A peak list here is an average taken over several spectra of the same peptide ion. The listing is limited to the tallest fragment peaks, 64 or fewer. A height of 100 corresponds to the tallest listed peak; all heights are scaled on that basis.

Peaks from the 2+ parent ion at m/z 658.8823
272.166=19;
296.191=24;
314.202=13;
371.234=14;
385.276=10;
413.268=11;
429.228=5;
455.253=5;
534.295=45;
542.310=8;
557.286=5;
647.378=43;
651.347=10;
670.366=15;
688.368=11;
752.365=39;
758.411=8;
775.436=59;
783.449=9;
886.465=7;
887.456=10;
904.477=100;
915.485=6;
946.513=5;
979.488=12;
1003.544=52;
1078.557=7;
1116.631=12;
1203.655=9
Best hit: LSLVEQIYVPR (confident, 99%)
Elemental formula: C61H101N15O17 | Bond coverage: 9 of 10
Identified fragments: 272.166 (y2), 371.234 (y3), 534.295 (y4), 647.378 (y5), 775.436 (y6), 904.477 (y7), 1003.544 (y8), 1116.631 (y9), 1203.655 (y10), 314.202 (b3), 413.268 (b4), 542.310 (b5), 670.366 (b6), 783.449 (b7), 946.513 (b8), 758.411 (y6-NH3), 886.465 (y7-H2O), 887.456 (y7-NH3), 296.191 (b3-H2O), 385.276 (a4), 429.228 (int SLVE)

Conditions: Derived from Zea mays. For these spectra the fragmentation method was CID.